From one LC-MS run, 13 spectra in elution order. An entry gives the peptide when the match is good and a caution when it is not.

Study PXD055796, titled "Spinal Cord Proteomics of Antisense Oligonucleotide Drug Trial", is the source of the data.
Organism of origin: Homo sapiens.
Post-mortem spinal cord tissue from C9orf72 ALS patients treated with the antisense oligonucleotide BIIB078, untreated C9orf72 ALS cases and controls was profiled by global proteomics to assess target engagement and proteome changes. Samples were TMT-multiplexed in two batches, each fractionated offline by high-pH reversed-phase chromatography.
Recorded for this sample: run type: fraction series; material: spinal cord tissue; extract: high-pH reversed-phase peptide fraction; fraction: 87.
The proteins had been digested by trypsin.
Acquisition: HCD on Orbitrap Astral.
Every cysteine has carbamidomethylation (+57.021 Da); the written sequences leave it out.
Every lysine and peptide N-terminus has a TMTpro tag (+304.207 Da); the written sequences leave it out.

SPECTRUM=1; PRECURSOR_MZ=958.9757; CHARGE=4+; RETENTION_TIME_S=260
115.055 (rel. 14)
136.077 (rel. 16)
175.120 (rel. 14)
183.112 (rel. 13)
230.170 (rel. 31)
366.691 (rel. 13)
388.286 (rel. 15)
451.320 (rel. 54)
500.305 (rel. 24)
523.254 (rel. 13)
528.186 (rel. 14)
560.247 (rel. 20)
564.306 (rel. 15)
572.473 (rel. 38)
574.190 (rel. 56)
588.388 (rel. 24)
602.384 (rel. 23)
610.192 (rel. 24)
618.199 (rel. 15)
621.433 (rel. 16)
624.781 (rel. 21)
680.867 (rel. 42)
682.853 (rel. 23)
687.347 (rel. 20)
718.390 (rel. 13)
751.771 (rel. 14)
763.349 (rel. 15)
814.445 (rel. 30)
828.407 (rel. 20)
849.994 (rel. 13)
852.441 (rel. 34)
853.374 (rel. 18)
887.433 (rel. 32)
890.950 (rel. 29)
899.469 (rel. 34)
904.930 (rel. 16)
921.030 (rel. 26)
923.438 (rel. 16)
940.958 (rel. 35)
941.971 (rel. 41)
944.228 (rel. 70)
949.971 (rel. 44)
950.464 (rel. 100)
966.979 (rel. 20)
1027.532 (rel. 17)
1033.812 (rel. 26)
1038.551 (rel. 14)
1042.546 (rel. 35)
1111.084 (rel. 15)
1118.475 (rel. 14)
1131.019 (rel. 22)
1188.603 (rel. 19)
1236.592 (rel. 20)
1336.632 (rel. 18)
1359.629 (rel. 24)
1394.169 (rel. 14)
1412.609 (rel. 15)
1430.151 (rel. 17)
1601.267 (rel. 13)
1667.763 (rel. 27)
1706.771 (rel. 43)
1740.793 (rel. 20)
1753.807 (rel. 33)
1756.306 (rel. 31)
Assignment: SHACENDQYGKPGGCSDICLLANSHK selected as M+2 (55%)
Annotation:
* 136.077 = immonium Y
* 451.320 = y1
* 588.388 = y2
* 852.441 = y12-18^2
* 940.958 = b11-18^2
* 949.971 = b11^2
* 950.464 = b11^2 isotope
* 966.979 = y15^2
* 1118.475 = b7

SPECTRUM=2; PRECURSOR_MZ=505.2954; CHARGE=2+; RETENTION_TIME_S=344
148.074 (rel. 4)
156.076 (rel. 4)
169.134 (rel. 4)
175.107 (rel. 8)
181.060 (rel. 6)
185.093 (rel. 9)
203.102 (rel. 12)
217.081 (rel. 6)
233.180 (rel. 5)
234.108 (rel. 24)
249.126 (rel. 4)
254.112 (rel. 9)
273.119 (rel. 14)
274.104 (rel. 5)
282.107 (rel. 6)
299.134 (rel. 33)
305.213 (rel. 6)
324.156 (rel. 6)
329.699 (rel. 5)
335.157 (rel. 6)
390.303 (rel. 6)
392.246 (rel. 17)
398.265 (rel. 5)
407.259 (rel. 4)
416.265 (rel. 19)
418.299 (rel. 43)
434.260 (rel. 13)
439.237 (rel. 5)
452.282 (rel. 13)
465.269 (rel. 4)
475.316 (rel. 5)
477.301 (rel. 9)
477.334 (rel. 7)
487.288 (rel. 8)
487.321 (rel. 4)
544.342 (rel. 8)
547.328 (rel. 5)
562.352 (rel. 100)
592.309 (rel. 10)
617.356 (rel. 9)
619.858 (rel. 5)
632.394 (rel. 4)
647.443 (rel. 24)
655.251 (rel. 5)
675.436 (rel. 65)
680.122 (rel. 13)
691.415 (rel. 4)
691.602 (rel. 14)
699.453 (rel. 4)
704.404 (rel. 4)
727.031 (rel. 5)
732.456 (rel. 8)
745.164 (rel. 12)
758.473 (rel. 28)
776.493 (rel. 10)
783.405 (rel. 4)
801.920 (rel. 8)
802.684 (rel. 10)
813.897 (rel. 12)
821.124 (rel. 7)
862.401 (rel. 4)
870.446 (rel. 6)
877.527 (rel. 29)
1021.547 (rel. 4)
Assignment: LSGLTTN (95%)
Calculated monoisotopic mass: 1008.5776 Da
Annotation:
* 175.107 = internal-TT-28
* 185.093 = internal-TT-18
* 203.102 = internal-TT
* 217.081 = y2-17
* 234.108 = y2
* 305.213 = intact tag
* 335.157 = y3
* 390.303 = a1
* 418.299 = b1
* 477.334 = a2
* 487.321 = b2-18
* 544.342 = b3-18
* 562.352 = b3
* 647.443 = a4
* 675.436 = b4
* 758.473 = b5-18
* 776.493 = b5
* 877.527 = b6

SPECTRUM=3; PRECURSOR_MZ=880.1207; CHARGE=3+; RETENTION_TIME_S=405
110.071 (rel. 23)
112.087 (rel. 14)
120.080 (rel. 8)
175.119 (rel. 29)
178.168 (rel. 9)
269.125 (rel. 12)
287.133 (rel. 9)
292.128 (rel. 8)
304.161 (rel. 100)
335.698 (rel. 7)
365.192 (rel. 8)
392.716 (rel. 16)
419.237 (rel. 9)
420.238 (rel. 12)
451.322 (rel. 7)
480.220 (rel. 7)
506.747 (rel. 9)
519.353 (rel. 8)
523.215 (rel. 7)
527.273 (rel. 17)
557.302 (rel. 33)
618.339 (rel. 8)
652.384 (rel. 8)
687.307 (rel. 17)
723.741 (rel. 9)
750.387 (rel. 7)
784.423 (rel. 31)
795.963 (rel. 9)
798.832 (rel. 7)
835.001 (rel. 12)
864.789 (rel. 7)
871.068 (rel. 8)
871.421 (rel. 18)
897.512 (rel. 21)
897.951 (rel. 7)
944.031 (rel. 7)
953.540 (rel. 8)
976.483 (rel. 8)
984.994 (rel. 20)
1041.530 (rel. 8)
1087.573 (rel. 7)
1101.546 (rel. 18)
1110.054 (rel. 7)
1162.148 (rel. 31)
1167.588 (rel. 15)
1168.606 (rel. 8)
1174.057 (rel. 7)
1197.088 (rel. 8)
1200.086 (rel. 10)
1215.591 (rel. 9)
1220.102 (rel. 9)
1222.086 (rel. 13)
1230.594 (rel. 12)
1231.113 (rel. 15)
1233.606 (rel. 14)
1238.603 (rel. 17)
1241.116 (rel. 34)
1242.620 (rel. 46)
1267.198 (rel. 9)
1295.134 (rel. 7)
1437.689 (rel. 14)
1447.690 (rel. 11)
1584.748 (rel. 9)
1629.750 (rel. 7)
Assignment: DHINLPGFSGQNPLRGPNDER selected as M+1 (80%) or DHINLPGFSGQ[+0.9840]NPLRGPNDER (10%) or DHINLPGFSGQN[+0.9840]PLRGPNDER (5%)
The 1 Da shift has two readings: isotope or deamidation.
Annotation, assuming the first:
* 110.071 = immonium H
* 112.087 = immonium R-17
* 120.080 = immonium F
* 175.119 = y1
* 269.125 = internal-GPN
* 287.133 = y2-17
* 292.128 = internal-GFS
* 304.161 = y2
* 335.698 = b3^2
* 365.192 = internal-HIN
* 392.716 = b4^2
* 420.238 = b1
* 527.273 = y9^2
* 557.302 = b2
* 652.384 = b3-18
* 687.307 = y6
* 784.423 = b4
* 897.512 = b5
* 1167.588 = y10

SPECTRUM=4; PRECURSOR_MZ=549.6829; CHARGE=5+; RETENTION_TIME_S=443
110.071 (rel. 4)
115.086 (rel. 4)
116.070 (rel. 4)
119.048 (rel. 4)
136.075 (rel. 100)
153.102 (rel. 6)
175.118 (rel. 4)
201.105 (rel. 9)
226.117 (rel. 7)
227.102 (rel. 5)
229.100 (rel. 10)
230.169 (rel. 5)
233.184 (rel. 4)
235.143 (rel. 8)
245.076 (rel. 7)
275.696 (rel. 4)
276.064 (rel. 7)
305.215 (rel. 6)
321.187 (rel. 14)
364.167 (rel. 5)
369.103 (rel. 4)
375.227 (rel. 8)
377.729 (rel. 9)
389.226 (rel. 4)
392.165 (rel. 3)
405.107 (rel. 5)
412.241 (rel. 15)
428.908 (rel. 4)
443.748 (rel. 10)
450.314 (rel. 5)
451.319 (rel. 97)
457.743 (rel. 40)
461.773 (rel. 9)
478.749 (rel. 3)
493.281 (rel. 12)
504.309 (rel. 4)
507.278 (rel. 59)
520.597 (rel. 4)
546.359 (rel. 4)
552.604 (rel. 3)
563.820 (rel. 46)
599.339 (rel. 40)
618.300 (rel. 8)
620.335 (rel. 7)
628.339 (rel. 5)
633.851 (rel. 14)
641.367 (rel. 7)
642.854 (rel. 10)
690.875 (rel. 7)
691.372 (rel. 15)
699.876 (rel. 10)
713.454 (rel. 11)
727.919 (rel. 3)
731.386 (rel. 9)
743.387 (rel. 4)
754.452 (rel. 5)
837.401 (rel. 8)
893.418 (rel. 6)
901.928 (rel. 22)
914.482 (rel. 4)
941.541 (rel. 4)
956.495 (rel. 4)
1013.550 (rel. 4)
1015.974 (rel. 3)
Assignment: QAHLCVLASNCDEPMYVK selected as M+1 (99%)
Calculated monoisotopic mass: 2742.3789 Da
Annotation:
* 110.071 = immonium H
* 136.075 = immonium Y
* 201.105 = internal-PM-28
* 227.102 = internal-EP
* 229.100 = internal-PM
* 245.076 = internal-DE
* 275.696 = y2^2
* 276.064 = internal-CD
* 305.215 = intact tag
* 321.187 = b3^2
* 377.729 = b4^2
* 392.165 = internal-PMY
* 405.107 = internal-CDE
* 451.319 = y1
* 457.743 = b5^2
* 504.309 = b2
* 507.278 = b6^2
* 563.820 = b7^2
* 599.339 = b8^2
* 633.851 = b9-18^2
* 641.367 = b3
* 642.854 = b9^2
* 690.875 = b10-18^2
* 691.372 = b10-18^2 isotope
* 699.876 = b10^2
* 713.454 = y3
* 754.452 = b4
* 837.401 = b12^2
* 893.418 = b13-17^2
* 901.928 = b13^2
* 914.482 = b5
* 941.541 = y5
* 1013.550 = b6
* 1015.974 = b15^2

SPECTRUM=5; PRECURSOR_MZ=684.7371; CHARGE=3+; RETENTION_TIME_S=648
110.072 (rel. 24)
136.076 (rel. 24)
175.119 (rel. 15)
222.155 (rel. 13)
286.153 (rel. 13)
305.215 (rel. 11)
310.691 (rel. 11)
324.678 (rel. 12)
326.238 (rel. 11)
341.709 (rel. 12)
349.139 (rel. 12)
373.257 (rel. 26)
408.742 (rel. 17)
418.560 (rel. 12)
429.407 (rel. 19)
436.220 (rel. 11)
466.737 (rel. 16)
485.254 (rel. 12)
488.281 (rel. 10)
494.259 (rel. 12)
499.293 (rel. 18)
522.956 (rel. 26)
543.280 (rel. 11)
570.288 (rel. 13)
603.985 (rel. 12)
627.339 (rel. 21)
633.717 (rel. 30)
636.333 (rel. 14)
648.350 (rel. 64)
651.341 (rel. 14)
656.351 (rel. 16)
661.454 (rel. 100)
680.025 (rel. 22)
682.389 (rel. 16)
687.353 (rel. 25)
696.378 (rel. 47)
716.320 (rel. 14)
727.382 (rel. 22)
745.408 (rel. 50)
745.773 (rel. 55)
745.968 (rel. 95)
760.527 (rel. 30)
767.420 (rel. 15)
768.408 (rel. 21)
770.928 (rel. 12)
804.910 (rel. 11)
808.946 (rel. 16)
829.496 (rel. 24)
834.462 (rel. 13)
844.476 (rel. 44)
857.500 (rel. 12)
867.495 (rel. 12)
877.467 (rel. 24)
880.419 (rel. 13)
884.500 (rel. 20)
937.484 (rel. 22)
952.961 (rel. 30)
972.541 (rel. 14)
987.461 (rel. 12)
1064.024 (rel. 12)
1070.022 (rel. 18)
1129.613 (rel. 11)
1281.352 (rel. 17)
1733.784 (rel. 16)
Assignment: DIDPVQ[+0.9840]RYVPLK (90%)
Calculated monoisotopic mass: 2051.1912 Da
Annotation:
* 136.076 = immonium Y
* 305.215 = intact tag
* 648.350 = b3
* 661.454 = y3
* 696.378 = b9^2
* 727.382 = b4-18
* 745.408 = b4
* 760.527 = y4
* 844.476 = b5
* 1129.613 = b7

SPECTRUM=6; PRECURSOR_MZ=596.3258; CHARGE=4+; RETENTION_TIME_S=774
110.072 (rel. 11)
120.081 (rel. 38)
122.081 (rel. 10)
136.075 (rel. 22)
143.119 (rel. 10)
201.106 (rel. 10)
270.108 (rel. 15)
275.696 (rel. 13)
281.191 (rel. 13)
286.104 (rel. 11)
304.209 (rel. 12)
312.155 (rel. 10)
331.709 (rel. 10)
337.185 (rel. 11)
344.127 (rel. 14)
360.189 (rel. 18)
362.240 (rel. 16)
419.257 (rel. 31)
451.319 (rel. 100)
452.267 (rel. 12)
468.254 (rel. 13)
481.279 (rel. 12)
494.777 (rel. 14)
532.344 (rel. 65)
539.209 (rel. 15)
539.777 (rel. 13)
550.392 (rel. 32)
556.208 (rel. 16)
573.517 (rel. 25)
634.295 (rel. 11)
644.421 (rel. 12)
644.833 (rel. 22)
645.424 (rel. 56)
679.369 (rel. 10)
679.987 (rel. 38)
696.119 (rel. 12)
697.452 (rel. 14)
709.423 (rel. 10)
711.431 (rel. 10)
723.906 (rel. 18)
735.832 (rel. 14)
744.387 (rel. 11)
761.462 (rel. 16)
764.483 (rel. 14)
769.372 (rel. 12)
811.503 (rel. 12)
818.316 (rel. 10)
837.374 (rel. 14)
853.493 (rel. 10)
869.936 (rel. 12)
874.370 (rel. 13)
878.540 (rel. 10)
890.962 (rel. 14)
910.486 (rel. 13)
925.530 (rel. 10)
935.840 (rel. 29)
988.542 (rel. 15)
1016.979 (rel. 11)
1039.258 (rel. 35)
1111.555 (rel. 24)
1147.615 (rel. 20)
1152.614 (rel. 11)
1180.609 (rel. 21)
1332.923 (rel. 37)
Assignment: NLIPMDPN[+0.9840]GLSDPYVK (65%)
Annotation:
* 136.075 = immonium Y
* 270.108 = internal-PN[+0.9840]G
* 275.696 = y2^2
* 344.127 = internal-PMD
* 360.189 = internal-PYV
* 419.257 = b1
* 451.319 = y1
* 532.344 = b2
* 550.392 = y2
* 556.208 = internal-PMDPN[+0.9840]
* 645.424 = b3
* 925.530 = y5
* 988.542 = b6

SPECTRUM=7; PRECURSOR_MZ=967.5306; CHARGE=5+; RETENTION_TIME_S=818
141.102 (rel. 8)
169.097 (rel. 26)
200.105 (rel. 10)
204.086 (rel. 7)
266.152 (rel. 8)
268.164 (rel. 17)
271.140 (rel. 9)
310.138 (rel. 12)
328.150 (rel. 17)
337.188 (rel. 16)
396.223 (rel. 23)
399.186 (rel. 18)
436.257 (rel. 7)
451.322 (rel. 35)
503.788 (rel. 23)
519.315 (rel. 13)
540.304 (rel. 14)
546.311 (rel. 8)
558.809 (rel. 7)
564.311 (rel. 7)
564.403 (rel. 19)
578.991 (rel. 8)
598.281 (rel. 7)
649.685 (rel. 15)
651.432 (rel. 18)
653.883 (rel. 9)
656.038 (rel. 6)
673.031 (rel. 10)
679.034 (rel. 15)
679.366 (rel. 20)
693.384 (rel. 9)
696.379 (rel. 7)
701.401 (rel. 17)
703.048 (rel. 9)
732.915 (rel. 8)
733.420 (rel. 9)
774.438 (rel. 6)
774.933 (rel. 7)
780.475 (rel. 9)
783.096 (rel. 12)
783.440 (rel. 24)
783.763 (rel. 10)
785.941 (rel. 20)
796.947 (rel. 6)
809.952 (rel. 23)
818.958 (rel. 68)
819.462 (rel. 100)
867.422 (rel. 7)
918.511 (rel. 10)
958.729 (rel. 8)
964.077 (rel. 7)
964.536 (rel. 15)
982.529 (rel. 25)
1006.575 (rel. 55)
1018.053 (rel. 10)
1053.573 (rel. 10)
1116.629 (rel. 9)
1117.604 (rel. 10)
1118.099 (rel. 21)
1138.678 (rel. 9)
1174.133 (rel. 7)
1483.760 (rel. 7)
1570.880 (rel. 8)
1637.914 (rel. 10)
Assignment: QKGDTPASATAPTEAAQIISAAGDTLSVPAPAVQPEESLK selected as M+3 (90%)
Calculated monoisotopic mass: 4829.6120 Da
Annotation:
* 141.102 = internal-PA-28
* 169.097 = internal-PA
* 200.105 = internal-AQ
* 266.152 = internal-PAP
* 268.164 = internal-VPA
* 271.140 = internal-AAQ
* 310.138 = internal-PTE-18
* 328.150 = internal-PTE
* 337.188 = internal-PAPA
* 396.223 = internal-PAVQ
* 399.186 = internal-APTE
* 436.257 = internal-PAPAV
* 451.322 = y1
* 503.788 = y6^2
* 519.315 = b4^2
* 558.809 = y7-18^2
* 564.311 = internal-PAPAVQ
* 564.403 = y2
* 598.281 = internal-PTEAAQ
* 651.432 = y3
* 653.883 = b7^2
* 701.401 = y10^2
* 732.915 = b9^2
* 733.420 = b9^2 isotope
* 774.438 = b10-18^2
* 774.933 = b10-17^2
* 780.475 = y4
* 783.440 = b10^2
* 809.952 = b11-18^2
* 818.958 = b11^2
* 819.462 = b11^2 isotope
* 982.529 = b14^2
* 1006.575 = y6
* 1018.053 = b15^2
* 1053.573 = b16^2
* 1116.629 = y7-18
* 1117.604 = b17^2
* 1118.099 = b17^2 isotope
* 1138.678 = b5
* 1174.133 = b18^2

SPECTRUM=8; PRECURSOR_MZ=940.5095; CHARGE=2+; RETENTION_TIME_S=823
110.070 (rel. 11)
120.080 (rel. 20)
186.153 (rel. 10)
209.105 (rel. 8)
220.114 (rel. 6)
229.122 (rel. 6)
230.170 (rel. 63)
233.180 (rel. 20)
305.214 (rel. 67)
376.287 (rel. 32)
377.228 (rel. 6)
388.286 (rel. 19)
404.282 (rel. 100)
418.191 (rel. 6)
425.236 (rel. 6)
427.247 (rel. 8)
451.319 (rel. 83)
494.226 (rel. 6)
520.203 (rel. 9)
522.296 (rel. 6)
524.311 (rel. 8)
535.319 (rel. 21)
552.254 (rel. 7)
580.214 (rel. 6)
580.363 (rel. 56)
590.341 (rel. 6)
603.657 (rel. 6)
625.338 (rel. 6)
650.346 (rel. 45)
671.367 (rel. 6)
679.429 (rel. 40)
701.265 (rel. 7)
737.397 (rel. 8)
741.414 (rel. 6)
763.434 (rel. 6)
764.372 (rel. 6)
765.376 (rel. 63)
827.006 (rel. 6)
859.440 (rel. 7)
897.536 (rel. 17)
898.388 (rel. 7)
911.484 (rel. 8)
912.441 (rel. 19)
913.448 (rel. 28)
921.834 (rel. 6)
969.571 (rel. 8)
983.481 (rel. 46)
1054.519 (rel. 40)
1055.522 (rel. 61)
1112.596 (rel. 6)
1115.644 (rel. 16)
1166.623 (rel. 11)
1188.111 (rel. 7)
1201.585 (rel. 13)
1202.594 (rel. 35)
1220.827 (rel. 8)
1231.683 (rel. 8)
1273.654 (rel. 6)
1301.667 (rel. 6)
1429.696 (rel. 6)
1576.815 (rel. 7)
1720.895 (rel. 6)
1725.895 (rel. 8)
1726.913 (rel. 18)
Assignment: VMDDFAAFVEK (99%)
Calculated monoisotopic mass: 1879.0047 Da
Annotation:
* 120.080 = immonium F
* 305.214 = intact tag
* 376.287 = a1
* 404.282 = b1
* 451.319 = y1
* 535.319 = b2
* 580.363 = y2
* 650.346 = b3
* 679.429 = y3
* 765.376 = b4
* 897.536 = y5
* 912.441 = b5
* 983.481 = b6
* 1054.519 = b7
* 1115.644 = y7
* 1201.585 = b8
* 1429.696 = b10

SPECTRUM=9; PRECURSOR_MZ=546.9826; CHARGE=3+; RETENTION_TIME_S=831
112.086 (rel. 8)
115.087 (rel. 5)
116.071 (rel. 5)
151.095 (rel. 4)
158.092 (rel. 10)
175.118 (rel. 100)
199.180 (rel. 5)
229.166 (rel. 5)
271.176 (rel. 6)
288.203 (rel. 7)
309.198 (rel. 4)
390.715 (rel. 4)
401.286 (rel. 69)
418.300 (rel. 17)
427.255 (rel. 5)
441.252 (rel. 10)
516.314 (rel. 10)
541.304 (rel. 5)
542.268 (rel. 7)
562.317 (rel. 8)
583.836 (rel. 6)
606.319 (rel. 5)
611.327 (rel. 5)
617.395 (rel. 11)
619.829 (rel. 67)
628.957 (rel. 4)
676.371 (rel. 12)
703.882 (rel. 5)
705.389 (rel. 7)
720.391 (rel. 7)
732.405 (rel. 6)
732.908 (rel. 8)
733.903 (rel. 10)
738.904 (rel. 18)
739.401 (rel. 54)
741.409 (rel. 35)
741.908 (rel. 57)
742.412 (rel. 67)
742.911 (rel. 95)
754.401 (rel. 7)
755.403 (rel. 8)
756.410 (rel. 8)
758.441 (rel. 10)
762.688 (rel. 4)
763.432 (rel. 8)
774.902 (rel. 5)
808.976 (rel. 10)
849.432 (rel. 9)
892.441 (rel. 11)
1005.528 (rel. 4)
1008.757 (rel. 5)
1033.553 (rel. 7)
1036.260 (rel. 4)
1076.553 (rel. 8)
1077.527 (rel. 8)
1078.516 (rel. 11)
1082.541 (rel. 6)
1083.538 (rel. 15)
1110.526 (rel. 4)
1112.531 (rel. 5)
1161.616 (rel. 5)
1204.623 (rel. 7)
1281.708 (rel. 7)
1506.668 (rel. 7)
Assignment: IQAIELEDLLR, carrying a sodium ion in place of a proton (+21.982 Da) at an undetermined site (90%)
Annotation:
* 112.086 = immonium R-17
* 158.092 = y1-17
* 175.118 = y1
* 271.176 = y2-17
* 288.203 = y2
* 401.286 = y3
* 418.300 = b1
* 516.314 = y4
* 541.304 = prec-17^3
* 611.327 = y10^2
* 617.395 = b3
* 741.409 = y6-17
* 758.441 = y6
* 892.441 = y7-17
* 1005.528 = y8-17
* 1076.553 = y9-17
* 1204.623 = y10-17

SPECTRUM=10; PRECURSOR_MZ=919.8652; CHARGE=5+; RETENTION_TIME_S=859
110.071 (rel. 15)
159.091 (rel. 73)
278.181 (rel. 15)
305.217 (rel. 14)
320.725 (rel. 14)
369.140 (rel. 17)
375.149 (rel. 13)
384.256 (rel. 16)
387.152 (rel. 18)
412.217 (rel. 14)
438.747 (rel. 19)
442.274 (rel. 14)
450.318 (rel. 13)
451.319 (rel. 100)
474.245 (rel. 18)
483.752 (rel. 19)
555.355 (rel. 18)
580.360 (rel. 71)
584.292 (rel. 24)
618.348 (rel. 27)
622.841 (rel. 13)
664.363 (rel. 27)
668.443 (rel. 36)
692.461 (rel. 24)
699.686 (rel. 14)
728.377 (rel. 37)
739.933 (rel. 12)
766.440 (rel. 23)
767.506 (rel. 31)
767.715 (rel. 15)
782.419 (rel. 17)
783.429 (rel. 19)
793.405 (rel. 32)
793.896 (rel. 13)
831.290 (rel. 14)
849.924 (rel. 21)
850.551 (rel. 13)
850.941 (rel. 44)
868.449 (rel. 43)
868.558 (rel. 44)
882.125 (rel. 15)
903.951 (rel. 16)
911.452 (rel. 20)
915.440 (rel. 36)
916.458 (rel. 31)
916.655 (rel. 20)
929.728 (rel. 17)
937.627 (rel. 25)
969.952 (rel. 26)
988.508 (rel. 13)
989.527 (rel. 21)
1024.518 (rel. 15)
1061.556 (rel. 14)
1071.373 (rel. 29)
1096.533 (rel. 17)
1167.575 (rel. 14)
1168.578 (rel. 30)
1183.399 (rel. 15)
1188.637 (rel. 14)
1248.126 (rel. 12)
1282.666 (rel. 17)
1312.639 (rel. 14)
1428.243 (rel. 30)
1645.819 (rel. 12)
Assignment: HLIVTPSGCGEQN[+0.9840]MIGMTPTVIAVHYLDETEQWEK selected as M+2 (65%) or HLIVTPSGCGEQ[+0.9840]NMIGMTPTVIAVHYLDETEQWEK selected as M+2 (25%)
Annotation, assuming the first:
* 110.071 = immonium H
* 159.091 = immonium W
* 278.181 = b2^2
* 384.256 = b4^2
* 438.747 = y4-18^2
* 442.274 = b1
* 451.319 = y1
* 555.355 = b2
* 580.360 = y2
* 668.443 = b3
* 728.377 = b11^2
* 766.440 = y3
* 767.506 = b4
* 849.924 = b13^2
* 850.551 = b5-18
* 868.558 = b5
* 915.440 = b14^2
* 1024.518 = y14-17^2

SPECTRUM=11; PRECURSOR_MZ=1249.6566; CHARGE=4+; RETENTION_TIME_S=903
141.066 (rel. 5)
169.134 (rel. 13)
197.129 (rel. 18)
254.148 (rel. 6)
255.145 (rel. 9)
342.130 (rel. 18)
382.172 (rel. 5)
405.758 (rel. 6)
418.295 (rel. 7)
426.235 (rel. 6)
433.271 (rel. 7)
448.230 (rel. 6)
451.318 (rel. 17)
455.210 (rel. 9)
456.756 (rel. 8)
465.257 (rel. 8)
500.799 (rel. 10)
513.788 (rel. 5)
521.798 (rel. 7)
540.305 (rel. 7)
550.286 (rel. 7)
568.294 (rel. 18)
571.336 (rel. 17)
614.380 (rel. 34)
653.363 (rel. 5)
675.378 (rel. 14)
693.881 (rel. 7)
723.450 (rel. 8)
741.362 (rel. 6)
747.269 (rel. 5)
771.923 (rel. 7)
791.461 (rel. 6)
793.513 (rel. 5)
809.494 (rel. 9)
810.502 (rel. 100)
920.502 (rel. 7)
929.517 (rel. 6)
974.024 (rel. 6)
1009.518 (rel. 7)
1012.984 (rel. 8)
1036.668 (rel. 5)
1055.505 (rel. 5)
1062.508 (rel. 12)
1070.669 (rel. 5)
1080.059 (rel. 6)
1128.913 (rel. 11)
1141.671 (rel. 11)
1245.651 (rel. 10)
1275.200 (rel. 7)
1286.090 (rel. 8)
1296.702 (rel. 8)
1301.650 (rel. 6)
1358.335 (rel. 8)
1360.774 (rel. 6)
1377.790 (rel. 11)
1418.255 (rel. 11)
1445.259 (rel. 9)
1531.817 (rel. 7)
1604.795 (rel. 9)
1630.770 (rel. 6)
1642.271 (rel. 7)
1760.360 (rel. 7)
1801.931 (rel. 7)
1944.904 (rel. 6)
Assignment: QQN[+0.9840]PRLVYVCDPVLGDKWDGEGSMYVPEDLLPVYK selected as M+2 (65%) or QQ[+0.9840]NPRLVYVCDPVLGDKWDGEGSMYVPEDLLPVYK selected as M+2 (20%)
Annotation, assuming the first:
* 342.130 = internal-PED
* 405.758 = y4^2
* 433.271 = b1
* 451.318 = y1
* 455.210 = internal-PEDL
* 465.257 = b5^2
* 521.798 = b6^2
* 568.294 = internal-PEDLL
* 571.336 = b7^2
* 614.380 = y2
* 693.881 = b9-17^2
* 810.502 = y4
* 920.502 = y13-18^2
* 929.517 = b5
* 1036.668 = y6
* 1141.671 = b7
* 1296.702 = b17^2
* 1360.774 = y9-17
* 1377.790 = y9

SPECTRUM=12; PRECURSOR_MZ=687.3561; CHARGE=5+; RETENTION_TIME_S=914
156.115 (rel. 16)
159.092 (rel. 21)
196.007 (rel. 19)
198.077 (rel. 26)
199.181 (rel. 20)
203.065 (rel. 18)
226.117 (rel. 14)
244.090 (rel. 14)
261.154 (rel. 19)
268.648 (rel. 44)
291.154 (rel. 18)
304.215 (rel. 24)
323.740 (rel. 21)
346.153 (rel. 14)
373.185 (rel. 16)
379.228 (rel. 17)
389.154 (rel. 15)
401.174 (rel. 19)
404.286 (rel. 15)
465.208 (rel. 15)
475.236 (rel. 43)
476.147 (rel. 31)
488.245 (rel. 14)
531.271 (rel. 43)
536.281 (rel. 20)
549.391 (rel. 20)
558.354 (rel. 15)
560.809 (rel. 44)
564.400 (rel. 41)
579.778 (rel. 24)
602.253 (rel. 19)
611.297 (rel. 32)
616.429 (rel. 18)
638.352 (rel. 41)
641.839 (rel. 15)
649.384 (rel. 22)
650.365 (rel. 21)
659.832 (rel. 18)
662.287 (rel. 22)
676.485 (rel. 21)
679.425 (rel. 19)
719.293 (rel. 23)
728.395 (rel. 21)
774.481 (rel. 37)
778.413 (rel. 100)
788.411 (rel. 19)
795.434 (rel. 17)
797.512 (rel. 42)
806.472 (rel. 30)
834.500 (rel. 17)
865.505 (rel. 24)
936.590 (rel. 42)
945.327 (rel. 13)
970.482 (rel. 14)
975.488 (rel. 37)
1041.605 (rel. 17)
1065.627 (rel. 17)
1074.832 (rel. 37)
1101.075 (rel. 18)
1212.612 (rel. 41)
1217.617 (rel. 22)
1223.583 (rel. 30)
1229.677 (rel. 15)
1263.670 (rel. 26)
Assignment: ACIENGASCIDISGEPQFLELMQLK selected as M+1 (60%)
Annotation:
* 536.281 = b2
* 564.400 = y2
* 778.413 = b4
* 806.472 = y4-17
* 936.590 = y5
* 1065.627 = y6

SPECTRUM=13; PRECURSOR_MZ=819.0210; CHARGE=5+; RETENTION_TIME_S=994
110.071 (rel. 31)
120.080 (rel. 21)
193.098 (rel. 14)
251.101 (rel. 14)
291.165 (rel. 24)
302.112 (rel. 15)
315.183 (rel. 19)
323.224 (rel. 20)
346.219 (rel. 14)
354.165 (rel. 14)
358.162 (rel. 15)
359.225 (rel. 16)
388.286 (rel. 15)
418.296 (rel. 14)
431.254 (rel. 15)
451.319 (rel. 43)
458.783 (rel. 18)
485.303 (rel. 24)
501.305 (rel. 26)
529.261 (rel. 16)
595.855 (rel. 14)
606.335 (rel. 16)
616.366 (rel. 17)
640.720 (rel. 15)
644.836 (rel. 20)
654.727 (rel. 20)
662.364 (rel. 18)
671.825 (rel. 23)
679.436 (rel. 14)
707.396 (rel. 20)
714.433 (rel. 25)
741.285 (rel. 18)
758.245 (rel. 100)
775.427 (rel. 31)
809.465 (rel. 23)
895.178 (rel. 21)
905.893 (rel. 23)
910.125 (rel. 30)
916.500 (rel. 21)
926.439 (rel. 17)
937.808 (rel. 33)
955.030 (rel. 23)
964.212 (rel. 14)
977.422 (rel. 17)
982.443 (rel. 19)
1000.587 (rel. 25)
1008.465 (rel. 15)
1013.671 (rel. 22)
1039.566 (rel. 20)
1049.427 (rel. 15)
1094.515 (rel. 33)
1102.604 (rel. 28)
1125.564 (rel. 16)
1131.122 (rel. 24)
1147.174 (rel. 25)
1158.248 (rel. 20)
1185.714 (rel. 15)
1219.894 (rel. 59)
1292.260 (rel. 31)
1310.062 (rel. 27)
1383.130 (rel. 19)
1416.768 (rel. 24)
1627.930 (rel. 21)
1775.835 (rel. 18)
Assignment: INDQFAGYSQQDSQELLLFLMDGLHEDLNK selected as M+1 (45%) or INDQFAGYSQQDSQELLLFLMDGLHEDLN[+0.9840]K (5%)
The 1 Da shift has two readings: isotope or deamidation.
Annotation, assuming the first:
* 110.071 = immonium H
* 120.080 = immonium F
* 418.296 = b1
* 451.319 = y1
* 606.335 = y8-18^2
* 775.427 = b4
* 916.500 = y13-17^2
* 1102.604 = y16^2